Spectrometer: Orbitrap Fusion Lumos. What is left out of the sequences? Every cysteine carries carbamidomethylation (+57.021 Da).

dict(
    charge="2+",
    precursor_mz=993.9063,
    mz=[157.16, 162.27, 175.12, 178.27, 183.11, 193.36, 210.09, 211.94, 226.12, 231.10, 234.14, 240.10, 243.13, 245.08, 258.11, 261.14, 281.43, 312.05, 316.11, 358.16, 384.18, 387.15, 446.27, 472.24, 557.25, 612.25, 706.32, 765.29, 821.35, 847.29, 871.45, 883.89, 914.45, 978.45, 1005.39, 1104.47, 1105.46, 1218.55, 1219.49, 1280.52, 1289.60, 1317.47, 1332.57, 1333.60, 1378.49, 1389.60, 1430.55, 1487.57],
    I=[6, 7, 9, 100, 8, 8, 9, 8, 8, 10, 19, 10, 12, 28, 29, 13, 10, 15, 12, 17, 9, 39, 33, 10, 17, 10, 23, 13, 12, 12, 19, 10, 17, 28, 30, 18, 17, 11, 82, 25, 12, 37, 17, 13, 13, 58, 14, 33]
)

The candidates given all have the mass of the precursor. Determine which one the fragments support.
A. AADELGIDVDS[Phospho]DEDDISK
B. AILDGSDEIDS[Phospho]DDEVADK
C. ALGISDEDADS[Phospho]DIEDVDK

Result: A, AADELGIDVDS[Phospho]DEDDISK. b and y ions matched to peaks: 9 for A, 2 for B and 1 for C.

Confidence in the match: 99%
Fragment annotation: 234.14: y(2)+, 706.32: y(6)+, 821.35: y(7)+, 1317.47: y(11)+, 1430.55: y(12)+, 1487.57: y(13)+, 258.11: b(3)+, 387.15: b(4)+, 557.25: b(6)+, 1005.39: y(9)-H3PO4+, 1104.47: y(10)-H3PO4+, 1219.49: y(11)-H3PO4+, 1332.57: y(12)-H3PO4+, 1389.60: y(13)-H3PO4+, 240.10: b(3)-H2O+, 243.13: int EL, 245.08: int DE, 316.11: int ADE, 358.16: int DEL, 1105.46: y(10)-H3PO4+ isotope, 1333.60: y(12)-H3PO4+ isotope